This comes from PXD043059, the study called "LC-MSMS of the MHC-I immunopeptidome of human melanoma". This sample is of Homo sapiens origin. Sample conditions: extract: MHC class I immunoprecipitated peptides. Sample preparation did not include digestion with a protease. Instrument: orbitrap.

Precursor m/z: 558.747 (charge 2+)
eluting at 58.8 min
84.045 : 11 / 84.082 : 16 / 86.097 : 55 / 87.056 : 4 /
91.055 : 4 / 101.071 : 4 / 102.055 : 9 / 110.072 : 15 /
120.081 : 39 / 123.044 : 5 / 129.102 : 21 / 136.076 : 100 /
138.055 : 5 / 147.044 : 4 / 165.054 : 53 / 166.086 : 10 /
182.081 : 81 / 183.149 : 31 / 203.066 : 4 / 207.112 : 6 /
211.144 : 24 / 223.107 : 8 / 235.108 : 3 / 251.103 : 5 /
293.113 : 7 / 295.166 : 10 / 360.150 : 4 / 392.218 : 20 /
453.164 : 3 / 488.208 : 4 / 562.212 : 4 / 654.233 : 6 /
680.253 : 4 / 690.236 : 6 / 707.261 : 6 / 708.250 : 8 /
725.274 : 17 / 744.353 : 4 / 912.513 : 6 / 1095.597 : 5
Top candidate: YSDSSNAPLY
ID confidence: almost certain
Theoretical neutral mass: 1115.4771 Da; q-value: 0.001; Protein match: V-type proton ATPase 116 kDa subunit a 4 (ATP6V0A4, Q9HBG4); Position in protein: 624-633; Taxon: Homo sapiens; Neutral mass: 1115.479 Da; Order not shown by the fragments: Y1-S2, D3-S4, S5-N6
Peak identities: 136.076 Y immonium, 182.081 y1, 86.097 L/I immonium, 183.149 PL-CO internal, 211.144 PL internal, 392.218 y3, 725.274 b7, 295.166 y2, 708.250 b7-NH3, 223.107 a2, 707.261 b7-H2O, 654.233 b6, 251.103 b2, 360.150 SSNA internal, 203.066 SD internal, 87.056 N immonium, 453.164 b4